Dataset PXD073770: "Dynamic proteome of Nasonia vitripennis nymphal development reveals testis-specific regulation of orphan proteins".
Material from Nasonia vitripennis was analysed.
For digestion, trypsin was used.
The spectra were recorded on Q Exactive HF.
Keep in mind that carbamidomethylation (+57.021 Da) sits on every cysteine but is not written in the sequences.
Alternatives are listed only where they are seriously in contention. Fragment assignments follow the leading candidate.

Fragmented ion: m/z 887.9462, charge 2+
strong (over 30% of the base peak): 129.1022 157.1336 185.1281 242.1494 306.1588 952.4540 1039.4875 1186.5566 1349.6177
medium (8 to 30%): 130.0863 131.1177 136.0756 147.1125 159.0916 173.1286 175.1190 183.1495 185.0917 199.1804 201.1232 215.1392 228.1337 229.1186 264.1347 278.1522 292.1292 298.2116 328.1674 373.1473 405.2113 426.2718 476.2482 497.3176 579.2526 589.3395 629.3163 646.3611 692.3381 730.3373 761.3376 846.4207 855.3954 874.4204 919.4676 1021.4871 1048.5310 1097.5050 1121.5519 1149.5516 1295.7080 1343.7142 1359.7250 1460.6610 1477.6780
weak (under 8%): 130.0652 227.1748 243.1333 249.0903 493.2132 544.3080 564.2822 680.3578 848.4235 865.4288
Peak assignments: 175.12 y1; 306.16 y2; 579.25 y5; 692.34 y6; 855.40 y7; 952.45 y8; 1039.49 y9; 1186.56 y10; 1349.62 y11; 1477.68 y12; 185.13 b2; 298.21 b3; 426.27 b4; 589.34 b5; 1460.66 y12-NH3; 730.34 y12-H2O++; 157.13 a2; 173.13 int. LS-CO; 185.09 int. SP; 199.18 int. LI-CO; 201.12 int. LS; 227.17 int. LI; 242.15 int. IQ; 264.13 int. QY-CO; 292.13 int. QY; 405.21 int. IQY; 136.08 imm(Y)
Likeliest peptide: ALIQYFSPYLSADMR
Match confidence: firm
PTMs: none
Mass error: +1.0 ppm
Matched intensity: 67%
Backbone bonds with an ion: 11 of 14
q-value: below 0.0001
Neutral mass: 1773.878 Da
Order not fixed by the main ion series: A1-L2, S11-D13